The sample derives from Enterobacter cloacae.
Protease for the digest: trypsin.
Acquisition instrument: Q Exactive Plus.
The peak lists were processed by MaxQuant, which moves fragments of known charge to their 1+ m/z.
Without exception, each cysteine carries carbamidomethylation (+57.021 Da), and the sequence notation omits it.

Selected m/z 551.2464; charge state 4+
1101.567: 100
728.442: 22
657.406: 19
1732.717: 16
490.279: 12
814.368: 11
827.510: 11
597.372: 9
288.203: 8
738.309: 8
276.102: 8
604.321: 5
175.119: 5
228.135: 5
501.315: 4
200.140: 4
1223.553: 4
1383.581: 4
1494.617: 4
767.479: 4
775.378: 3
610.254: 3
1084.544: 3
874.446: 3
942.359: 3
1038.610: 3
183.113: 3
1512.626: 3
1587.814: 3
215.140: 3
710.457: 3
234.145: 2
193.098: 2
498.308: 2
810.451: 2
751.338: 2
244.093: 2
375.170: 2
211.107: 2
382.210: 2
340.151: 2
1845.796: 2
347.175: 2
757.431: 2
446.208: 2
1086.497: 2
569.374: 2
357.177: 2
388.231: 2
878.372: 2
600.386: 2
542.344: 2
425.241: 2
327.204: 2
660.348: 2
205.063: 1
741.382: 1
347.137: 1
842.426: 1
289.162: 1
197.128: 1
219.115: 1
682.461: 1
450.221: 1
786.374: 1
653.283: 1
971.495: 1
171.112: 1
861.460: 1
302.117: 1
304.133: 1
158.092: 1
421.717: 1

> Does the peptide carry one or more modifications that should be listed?
No, there is none to report.

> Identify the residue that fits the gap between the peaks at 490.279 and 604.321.
The gap amounts to 114.042; the matching residue is asparagine (N) at residue mass 114.043.

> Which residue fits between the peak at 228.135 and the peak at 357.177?
Gap: 129.042 | Match: glutamate (E) | Residue mass: 129.043

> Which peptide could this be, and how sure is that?
LNELGYECHDETHNPAFR
Match confidence: very high, 99%

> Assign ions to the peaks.
y1 +R (175.119), y4 +PAF (490.279), y5 +N (604.321), y6 +H (741.382), y7 +T (842.426), y7^2 (421.717), y9 +DE (1086.497), y10 +H (1223.553), y11 +C (1383.581), y12 +E (1512.626), y14 +GY (1732.717), y15 +L (1845.796), b2 +LN (228.135), b3 +E (357.177), y1-NH3 (158.092), y12-H2O (1494.617), b2-NH3 (211.107), b3-NH3 (340.151), a2 (200.140)

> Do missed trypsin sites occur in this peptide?
The peptide contains none.